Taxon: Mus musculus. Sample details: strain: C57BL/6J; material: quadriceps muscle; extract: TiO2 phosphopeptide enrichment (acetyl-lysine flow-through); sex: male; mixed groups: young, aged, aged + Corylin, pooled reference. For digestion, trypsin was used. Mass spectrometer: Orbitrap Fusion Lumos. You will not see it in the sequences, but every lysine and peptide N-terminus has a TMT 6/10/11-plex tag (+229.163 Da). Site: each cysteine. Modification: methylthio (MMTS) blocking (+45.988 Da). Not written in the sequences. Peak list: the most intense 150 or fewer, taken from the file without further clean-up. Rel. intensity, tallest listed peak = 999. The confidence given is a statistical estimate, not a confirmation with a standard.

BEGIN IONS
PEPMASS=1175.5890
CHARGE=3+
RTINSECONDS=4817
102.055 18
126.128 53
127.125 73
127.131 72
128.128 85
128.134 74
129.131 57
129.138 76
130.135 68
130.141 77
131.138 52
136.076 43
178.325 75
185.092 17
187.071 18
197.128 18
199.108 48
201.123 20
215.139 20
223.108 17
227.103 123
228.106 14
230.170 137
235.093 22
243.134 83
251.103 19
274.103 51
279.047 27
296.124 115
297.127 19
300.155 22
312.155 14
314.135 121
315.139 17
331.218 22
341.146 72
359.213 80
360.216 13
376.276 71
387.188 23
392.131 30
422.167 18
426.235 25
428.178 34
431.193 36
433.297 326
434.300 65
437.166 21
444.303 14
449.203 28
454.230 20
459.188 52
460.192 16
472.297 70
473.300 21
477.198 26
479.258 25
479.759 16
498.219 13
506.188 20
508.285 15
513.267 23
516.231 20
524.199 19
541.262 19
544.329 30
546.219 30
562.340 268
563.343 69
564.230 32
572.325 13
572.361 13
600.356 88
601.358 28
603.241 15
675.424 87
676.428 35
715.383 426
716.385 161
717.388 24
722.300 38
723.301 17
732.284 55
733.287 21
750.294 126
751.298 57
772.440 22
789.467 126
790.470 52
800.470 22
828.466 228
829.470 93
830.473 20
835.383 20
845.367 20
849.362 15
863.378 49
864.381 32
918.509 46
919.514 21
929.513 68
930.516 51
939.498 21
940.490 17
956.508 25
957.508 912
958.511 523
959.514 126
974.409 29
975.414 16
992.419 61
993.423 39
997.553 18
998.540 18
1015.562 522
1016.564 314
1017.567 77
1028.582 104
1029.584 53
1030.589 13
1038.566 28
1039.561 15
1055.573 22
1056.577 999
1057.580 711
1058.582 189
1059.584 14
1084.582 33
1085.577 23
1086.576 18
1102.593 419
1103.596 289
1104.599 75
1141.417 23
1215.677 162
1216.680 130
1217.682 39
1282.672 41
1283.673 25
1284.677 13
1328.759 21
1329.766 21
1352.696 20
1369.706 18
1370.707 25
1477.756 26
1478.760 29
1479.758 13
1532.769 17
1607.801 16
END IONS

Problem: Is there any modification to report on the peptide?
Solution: No.

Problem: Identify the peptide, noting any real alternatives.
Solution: ELQDIEVPESYSGELECIISPENIEGK (prob. 99%)

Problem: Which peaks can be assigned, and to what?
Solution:
376.276: y(1)
433.297: y(2)
562.340: y(3)
675.424: y(4)
789.467: y(5)
918.509: y(6)
1015.562: y(7)
508.285: y(7)²⁺
1102.593: y(8)
1215.677: y(9)
1328.759: y(10)
1477.756: y(11)
359.213: b(1)
472.297: b(2)
600.356: b(3)
715.383: b(4)
828.466: b(5)
957.508: b(6)
1056.577: b(7)
1282.672: b(9)
1369.706: b(10)
1532.769: b(11)
544.329: y(3)-H2O
772.440: y(5)-NH3
997.553: y(7)-H2O
998.540: y(7)-NH3
1084.582: y(8)-H2O
939.498: b(6)-H2O
940.490: b(6)-NH3
1038.566: b(7)-H2O
331.218: a(1)
444.303: a(2)
572.361: a(3)
800.470: a(5)
929.513: a(6)
1028.582: a(7)
185.092: internal SP
187.071: internal GE
197.128: internal VP
199.108: internal PE-CO
201.123: internal IS
215.139: internal IE-CO
223.108: internal SY-CO
227.103: internal PE
243.134: internal IE
251.103: internal SY
274.103: internal SGE
279.047: internal EC
296.124: internal PES-H2O
300.155: internal GEL
314.135: internal PES
341.146: internal PEN
387.188: internal SGEL
392.131: internal LEC
428.178: internal SPEN
437.166: internal YSGE
454.230: internal PENI
477.198: internal PESY
564.230: internal PESYS
102.055: Imm-E
136.076: Imm-Y
230.170: whole tag
126.128: reporter ion
127.125: reporter ion
127.131: reporter ion
128.128: reporter ion
128.134: reporter ion
129.131: reporter ion
129.138: reporter ion
130.135: reporter ion
130.141: reporter ion
131.138: reporter ion
228.106: internal PE+i
297.127: internal PES-H2O+i
315.139: internal PES+i
360.216: b(1)+i
434.300: y(2)+i
473.300: b(2)+i
563.343: y(3)+i
601.358: b(3)+i
676.428: y(4)+i
716.385: b(4)+i
717.388: b(4)+2i
790.470: y(5)+i
829.470: b(5)+i
830.473: b(5)+2i
919.514: y(6)+i
930.516: a(6)+i
958.511: b(6)+i
959.514: b(6)+2i
1016.564: y(7)+i
1017.567: y(7)+2i
1029.584: a(7)+i
1030.589: a(7)+2i
1039.561: b(7)-H2O+i
1057.580: b(7)+i
1058.582: b(7)+2i
1059.584: b(7)+3i
1085.577: y(8)-H2O+i
1086.576: y(8)-H2O+2i
1103.596: y(8)+i
1104.599: y(8)+2i
1216.680: y(9)+i
1217.682: y(9)+2i
1283.673: b(9)+i
1284.677: b(9)+2i
1329.766: y(10)+i
1370.707: b(10)+i
1478.760: y(11)+i
1479.758: y(11)+2i